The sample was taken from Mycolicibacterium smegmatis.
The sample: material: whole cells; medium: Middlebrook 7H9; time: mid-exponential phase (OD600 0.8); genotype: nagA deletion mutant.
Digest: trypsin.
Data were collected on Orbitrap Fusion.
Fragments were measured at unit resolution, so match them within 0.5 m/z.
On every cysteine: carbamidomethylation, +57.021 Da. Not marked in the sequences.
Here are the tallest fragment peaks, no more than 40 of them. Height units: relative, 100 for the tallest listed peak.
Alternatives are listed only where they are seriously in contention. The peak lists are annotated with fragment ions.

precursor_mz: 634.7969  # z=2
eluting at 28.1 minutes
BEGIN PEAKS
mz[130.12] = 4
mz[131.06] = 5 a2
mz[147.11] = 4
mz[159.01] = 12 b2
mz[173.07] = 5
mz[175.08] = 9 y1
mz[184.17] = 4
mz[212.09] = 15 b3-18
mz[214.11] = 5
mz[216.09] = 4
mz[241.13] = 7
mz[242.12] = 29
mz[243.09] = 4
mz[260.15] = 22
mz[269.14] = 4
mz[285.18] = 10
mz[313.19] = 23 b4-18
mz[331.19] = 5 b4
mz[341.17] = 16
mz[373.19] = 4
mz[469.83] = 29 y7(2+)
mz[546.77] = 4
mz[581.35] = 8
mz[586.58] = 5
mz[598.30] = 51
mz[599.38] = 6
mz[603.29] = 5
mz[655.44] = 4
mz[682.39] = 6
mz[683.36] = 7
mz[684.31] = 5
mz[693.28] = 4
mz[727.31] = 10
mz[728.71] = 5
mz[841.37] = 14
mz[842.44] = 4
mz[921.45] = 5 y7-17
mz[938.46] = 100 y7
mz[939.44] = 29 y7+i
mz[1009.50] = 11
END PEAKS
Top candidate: SAATRDEYAER
Confidence: 45%
Close rivals: DGSALQIDGYTAG isolated at M+1 (confidence 5%); something else (confidence 50%)
The evidence is split between these peptides.
Measured neutral mass: 1267.579 Da